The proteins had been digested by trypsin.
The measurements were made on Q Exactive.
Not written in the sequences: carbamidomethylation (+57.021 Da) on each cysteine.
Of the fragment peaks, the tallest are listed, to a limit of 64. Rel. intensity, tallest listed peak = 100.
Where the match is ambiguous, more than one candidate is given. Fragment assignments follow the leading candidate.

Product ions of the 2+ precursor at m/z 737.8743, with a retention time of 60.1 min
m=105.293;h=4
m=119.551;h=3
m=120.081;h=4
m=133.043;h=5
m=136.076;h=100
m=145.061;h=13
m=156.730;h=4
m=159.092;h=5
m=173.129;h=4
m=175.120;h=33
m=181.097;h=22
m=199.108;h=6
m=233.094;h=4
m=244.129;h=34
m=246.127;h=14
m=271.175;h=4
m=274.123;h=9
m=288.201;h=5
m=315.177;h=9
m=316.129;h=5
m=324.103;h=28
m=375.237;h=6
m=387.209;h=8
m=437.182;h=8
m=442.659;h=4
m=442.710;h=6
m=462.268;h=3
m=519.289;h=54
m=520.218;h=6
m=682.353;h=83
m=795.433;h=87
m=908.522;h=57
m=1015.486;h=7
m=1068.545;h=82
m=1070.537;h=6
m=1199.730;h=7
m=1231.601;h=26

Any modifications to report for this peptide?
Negative.

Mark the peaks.
133.043 imm(C(cam)), 136.076 imm(Y), 145.061 b2, 175.120 y1, 244.129 b3, 246.127 int CL-CO, 271.175 y2-NH3, 274.123 int CL, 288.201 y2, 324.103 int YC, 375.237 y3, 387.209 int CLL, 462.268 y4, 519.289 y5, 682.353 y6, 795.433 y7, 908.522 y8, 1068.545 y9

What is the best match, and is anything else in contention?
SGVYCLLYGSSLR 99%

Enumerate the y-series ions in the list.
y1, y2, y3, y4, y5, y6, y7, y8 and y9.

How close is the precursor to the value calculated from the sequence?
Error +3.7 ppm vs. calculated m/z 737.8716.

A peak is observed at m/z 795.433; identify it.
Peak m/z 795.433 -> y7: the last 7 residues (LYGSSLR), charge 1+.

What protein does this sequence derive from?
Uncharacterized protein (HMPREF9195_01318, A0AA87NPZ7, Treponema medium), residues 338 to 350.